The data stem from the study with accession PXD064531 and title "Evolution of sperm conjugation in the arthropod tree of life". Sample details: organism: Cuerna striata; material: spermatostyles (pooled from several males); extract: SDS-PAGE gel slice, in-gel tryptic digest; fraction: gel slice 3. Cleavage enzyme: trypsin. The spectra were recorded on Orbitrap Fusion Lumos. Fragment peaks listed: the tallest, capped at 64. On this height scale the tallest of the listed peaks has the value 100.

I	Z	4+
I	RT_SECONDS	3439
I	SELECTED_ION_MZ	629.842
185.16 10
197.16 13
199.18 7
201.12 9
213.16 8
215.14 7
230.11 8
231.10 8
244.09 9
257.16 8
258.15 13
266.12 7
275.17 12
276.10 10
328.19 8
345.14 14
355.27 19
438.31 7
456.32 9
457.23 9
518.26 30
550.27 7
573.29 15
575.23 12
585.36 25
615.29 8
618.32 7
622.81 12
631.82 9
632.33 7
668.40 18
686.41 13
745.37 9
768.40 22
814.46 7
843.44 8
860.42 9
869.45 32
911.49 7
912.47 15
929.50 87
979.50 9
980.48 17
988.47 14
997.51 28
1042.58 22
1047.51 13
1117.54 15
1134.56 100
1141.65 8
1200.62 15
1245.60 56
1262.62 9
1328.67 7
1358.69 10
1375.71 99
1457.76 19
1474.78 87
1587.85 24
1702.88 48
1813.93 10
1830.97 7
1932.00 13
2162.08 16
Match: KIITETQDIVLQHQTHINEQK
Confidence: 0.99
Modified residues: none
Chemical formula: C109H182N32O36
Calculated mass: 2515.3395 Da
Backbone bonds with an ion: 15 of 20
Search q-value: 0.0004
Protein match: Uncharacterized protein (g.14810, A0A1B6EMM2)
Precursor neutral mass: 2515.339 Da
Specificity: one end was not made by the enzyme
Marked peaks: y2 (275.17); y4 (518.26); y6 (768.40); y7 (869.45); y8 (997.51); y9 (1134.56); y10 (1262.62); y10^2+ (631.82); y11 (1375.71); y12 (1474.78); y13 (1587.85); y14 (1702.88); y16 (1932.00); y18 (2162.08); b3 (355.27); b4 (456.32); b5 (585.36); b6 (686.41); b7 (814.46); b8 (929.50); b9 (1042.58); b10 (1141.65); y2-18 (257.16); y2-17 (258.15); y8-18 (979.50); y8-17 (980.48); y9-17 (1117.54); y10-17 (1245.60); y10-18^2+ (622.81); y11-17 (1358.69); y12-17 (1457.76); y14-17^2+ (843.44); y15-17 (1813.93); b4-18 (438.31); b6-18 (668.40); b8-18 (911.49); b8-17 (912.47); internal-IV-28 (185.16); internal-IV (213.16); internal-IT (215.14); internal-TQ (230.11); internal-TE (231.10); internal-QD (244.09); internal-QH (266.12); internal-DIV (328.19); internal-TQD (345.14)